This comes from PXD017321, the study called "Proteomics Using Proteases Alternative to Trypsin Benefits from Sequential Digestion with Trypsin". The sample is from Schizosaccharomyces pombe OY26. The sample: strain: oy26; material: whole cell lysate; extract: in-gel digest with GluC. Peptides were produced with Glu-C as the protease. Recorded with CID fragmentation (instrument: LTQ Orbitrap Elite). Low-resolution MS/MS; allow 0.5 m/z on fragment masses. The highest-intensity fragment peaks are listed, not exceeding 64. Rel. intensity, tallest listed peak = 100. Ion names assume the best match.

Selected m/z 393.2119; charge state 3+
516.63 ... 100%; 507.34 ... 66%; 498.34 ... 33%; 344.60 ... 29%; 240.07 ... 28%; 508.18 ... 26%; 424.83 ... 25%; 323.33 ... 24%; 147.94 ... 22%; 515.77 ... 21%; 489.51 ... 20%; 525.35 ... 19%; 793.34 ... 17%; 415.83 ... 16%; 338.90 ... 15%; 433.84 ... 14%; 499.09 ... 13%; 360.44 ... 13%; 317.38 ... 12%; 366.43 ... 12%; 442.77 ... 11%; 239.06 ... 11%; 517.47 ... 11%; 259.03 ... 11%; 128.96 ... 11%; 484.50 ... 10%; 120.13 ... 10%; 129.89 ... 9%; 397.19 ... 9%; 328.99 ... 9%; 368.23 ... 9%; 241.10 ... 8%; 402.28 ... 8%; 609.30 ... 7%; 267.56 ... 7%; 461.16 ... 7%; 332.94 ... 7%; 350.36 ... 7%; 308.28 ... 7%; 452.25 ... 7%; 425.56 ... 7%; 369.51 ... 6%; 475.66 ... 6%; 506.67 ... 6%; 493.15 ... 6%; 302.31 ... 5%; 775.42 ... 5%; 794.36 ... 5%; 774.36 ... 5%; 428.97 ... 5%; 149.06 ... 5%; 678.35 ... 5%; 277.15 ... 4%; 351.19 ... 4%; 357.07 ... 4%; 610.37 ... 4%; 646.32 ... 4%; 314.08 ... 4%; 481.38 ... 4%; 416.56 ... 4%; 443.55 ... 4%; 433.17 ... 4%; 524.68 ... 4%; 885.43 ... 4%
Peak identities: no ion series assigned
Candidates, best first: unassigned